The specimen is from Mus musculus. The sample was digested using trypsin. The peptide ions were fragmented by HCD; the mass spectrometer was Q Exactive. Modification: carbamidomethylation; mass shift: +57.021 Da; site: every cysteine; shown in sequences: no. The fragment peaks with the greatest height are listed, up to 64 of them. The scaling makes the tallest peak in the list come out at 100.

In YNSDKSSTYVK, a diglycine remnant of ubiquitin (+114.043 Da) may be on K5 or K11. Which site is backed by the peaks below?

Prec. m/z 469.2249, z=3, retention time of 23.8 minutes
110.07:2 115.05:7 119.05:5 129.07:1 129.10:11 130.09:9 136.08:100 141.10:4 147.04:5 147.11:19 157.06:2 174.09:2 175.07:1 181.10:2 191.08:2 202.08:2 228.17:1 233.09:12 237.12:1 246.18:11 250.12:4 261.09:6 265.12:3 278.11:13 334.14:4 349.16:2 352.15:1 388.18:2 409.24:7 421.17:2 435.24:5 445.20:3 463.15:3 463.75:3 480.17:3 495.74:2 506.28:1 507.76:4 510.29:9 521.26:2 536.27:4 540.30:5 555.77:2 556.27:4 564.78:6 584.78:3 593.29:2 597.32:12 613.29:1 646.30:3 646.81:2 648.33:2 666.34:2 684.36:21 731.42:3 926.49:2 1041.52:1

Evidence: y(1) at 147.11, y(5) at 597.32 and y(6) at 684.36. Fits K5. Does not fit K11. With the modification at K5, the peptide reads YNSDK[GG]SSTYVK.

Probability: 0.99
Peak labels:
136.08  immonium Y
684.36  y(6)
147.11  y(1)
278.11  b(2)
597.32  y(5)
246.18  y(2)
129.10  y(1)-18
130.09  y(1)-17
510.29  y(4)
409.24  y(3)
564.78  y(9)(2+)
261.09  b(2)-17
334.14  internal STY-18
250.12  a(2)
556.27  y(9)-17(2+)
445.20  internal SDK[GG]
463.75  y(7)(2+)
265.12  internal TY
463.15  b(4)-17
480.17  b(4)
521.26  y(8)(2+)
666.34  y(6)-18
174.09  internal NS-28
202.08  internal NS
157.06  internal SS-18
926.49  y(7)
555.77  y(9)-18(2+)
613.29  y(10)-17(2+)
228.17  y(2)-18
1041.52  y(8)
352.15  internal STY
237.12  internal TY-28
175.07  internal SS